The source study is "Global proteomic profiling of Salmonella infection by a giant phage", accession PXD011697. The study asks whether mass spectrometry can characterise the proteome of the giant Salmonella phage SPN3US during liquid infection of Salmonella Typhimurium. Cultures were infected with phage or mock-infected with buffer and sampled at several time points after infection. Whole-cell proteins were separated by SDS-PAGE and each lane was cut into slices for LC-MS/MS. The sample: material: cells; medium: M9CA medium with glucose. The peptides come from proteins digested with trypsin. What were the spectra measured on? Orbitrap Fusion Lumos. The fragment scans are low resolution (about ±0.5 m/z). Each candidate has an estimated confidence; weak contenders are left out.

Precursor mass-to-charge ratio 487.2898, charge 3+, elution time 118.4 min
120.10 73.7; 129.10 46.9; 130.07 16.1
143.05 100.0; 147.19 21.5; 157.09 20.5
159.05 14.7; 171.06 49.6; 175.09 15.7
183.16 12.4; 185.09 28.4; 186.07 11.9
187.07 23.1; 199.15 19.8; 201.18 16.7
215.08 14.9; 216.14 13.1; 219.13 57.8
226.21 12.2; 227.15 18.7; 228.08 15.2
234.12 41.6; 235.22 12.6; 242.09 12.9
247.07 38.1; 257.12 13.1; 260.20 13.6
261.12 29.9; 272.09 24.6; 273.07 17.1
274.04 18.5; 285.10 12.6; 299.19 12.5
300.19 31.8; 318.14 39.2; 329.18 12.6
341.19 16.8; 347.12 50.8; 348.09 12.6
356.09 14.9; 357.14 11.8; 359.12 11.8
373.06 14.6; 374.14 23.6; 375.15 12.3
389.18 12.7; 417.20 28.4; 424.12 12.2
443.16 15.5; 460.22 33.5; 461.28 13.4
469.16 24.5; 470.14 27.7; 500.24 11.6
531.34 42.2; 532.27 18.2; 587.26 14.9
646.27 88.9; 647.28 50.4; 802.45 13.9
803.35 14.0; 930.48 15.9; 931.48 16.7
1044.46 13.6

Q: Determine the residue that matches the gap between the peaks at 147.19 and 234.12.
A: The gap is 86.93, which matches serine (S), residue mass 87.03.

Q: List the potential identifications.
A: AVFVLGAGVDAILSK, 0.99

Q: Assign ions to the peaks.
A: 120.10 is F immonium, 129.10 is y1-H2O, 143.05 is a2, 147.19 is y1, 171.06 is b2, 234.12 is y2, 300.19 is b3-H2O, 318.14 is b3, 329.18 is y3-H2O, 347.12 is y3, 373.06 is y7 2+, 389.18 is a4, 417.20 is b4, 460.22 is y4, 461.28 is y4 isotope, 531.34 is y5, 532.27 is y5 isotope, 587.26 is b6, 646.27 is y6, 802.45 is y8, 930.48 is y10

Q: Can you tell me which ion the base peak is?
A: m/z 143.05, ion a2, the first 2 residues (AV), charge 1+, minus CO.

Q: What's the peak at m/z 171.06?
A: Identity of m/z 171.06: b2 - the first 2 residues (AV), charge 1+.

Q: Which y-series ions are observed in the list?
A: y1, y2, y3, y4, y5, y6, y7, y8 and y10.